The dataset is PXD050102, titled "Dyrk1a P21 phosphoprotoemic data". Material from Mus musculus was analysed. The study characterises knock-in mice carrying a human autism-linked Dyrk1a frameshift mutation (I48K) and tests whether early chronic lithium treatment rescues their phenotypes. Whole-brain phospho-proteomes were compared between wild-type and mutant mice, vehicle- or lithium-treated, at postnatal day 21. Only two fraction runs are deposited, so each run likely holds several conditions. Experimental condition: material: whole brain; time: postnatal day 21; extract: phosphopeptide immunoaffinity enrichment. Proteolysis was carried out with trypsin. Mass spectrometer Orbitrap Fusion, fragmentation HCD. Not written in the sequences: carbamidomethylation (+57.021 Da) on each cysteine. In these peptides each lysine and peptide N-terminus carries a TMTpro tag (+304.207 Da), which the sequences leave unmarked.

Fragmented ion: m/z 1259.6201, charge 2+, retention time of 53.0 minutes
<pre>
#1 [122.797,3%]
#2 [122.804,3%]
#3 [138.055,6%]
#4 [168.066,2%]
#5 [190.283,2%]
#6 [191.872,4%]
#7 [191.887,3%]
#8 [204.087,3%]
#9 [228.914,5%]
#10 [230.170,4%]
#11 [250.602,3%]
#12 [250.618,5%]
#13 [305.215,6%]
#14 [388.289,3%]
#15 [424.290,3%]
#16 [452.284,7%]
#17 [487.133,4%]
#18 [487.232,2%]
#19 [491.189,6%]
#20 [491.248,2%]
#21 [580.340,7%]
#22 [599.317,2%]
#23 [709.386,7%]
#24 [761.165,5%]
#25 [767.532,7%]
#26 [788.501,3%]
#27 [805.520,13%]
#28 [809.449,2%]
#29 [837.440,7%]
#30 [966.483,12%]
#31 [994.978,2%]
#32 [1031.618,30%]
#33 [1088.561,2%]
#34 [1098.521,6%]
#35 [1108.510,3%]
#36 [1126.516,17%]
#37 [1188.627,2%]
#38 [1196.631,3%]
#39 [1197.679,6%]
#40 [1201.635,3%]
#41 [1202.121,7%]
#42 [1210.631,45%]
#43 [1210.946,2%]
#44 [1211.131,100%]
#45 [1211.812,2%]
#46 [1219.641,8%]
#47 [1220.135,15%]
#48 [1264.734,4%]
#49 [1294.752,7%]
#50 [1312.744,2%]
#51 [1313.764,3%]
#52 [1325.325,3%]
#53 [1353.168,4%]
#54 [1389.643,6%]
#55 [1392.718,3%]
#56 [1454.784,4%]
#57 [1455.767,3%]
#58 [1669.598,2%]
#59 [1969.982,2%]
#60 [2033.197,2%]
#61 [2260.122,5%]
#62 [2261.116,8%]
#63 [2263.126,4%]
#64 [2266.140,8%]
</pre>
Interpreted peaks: 805.520 = y4+, 1031.618 = y6+, 1392.718 = y9+, 452.284 = b1+, 580.340 = b2+, 709.386 = b3+, 837.440 = b4+, 966.483 = b5+, 1126.516 = b6+, 788.501 = y4-NH3+, 1197.679 = y8-H3PO4+, 1294.752 = y9-H3PO4+, 1454.784 = y10-H3PO4+, 1108.510 = b6-H2O+, 1389.643 = b9-H3PO4+, 424.290 = a1+, 809.449 = a4+, 1098.521 = a6+, 1210.631 = prec-H3PO4++, 305.215 = whole tag, 1211.131 = prec-H3PO4++ iso1
Candidate sequences:
* FQEQECPPS[+79.9663]PEPTRK (prob. 0.99)
Molecular formula: C94[13C]14H171N24[15N]4O36PS
Monoisotopic mass: 2517.2220 Da
Mass error: +1.4 ppm
Intensity explained: 63%
Backbone bonds with an ion: 8 of 14
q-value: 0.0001
Protein match: Ras-related protein R-Ras2 (Rras2, P62071)
Location: 178-192
Taxon: Mus musculus
Neutral mass: 2517.226 Da